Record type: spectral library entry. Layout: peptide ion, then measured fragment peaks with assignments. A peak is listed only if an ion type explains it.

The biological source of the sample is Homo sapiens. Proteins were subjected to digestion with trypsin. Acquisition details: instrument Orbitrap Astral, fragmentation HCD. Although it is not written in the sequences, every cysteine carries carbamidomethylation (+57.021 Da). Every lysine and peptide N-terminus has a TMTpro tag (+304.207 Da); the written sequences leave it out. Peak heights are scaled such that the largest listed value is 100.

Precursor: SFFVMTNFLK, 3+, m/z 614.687
120.080	30	immonium F
451.321	40	y1
511.324	18	a2
539.323	27	b2
564.406	61	y2
686.381	100	b3
785.451	73	b4
808.485	19	y4-NH3
916.495	10	b5
ID confidence: 99%